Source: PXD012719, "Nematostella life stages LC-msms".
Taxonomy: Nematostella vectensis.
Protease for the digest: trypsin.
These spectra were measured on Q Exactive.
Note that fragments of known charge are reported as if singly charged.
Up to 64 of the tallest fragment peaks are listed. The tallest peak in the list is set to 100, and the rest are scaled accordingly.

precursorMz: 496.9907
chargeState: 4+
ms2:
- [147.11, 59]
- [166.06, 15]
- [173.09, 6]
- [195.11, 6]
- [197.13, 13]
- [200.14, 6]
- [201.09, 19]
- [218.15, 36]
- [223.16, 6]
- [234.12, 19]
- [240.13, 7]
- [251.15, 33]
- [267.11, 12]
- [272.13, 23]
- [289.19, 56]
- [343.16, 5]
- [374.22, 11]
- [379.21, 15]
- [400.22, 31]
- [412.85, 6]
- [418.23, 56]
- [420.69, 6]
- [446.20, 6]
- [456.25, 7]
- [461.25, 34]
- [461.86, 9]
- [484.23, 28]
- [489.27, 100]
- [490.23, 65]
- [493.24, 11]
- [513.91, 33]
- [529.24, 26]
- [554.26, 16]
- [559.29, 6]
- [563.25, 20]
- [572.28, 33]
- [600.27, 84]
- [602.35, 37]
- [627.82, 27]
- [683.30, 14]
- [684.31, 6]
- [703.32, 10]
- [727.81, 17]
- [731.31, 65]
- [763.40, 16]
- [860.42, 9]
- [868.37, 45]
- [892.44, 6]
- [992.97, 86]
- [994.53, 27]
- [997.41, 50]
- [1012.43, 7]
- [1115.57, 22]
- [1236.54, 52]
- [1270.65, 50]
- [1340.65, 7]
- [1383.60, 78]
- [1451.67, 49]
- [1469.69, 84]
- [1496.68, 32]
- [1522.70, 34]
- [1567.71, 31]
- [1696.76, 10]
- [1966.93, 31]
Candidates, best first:
1. ERENAMHEKEELAEAAK	high, 99%
Precursor mass error: +0.9 ppm
Matched intensity: 63%
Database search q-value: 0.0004
Protein's organism: Nematostella vectensis
Order taken from the database: E1-N4
Peaks accounted for:
147.11: y1
173.09: internal-AE-CO
200.14: y2-H2O
201.09: internal-AE
218.15: y2
267.11: internal-HE
272.13: internal-AEA
289.19: y3
343.16: internal-AEAA
400.22: y4-H2O
418.23: y4
461.86: b11(3+)
489.27: y5
529.24: b4
554.26: b9-H2O(2+)
559.29: y10(2+)
563.25: b9(2+)
572.28: a5
600.27: b5
602.35: y6
627.82: y11(2+)
683.30: b11-H2O(2+)
703.32: a6
731.31: b6
860.42: y8
868.37: b7
992.97: precursor(2+)
997.41: b8
1236.54: b10-H2O
1383.60: b11
1496.68: b12
1567.71: b13
1696.76: b14